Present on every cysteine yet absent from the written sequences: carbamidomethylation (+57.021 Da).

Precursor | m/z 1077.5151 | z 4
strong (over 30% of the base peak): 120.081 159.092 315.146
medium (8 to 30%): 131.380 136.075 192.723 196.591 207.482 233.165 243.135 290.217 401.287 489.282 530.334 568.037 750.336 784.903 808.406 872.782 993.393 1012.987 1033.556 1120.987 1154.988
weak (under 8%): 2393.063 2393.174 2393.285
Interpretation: AGWVGDYQDPNTFLELFITDGGNNDGLYSNPKYDELLR [60%]
Interpreted peaks:
  120.081 imm. F
  136.075 imm. Y
  159.092 imm. W
  243.135 internal-LE
  315.146 b3
  401.287 y3
  530.334 y4
  808.406 y6
  1012.987 y18²⁺
  1033.556 y8

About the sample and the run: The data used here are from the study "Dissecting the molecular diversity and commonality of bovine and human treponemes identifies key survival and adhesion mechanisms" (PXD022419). Sample details: material: cell pellet. Digest: trypsin. The instrument was Q Exactive.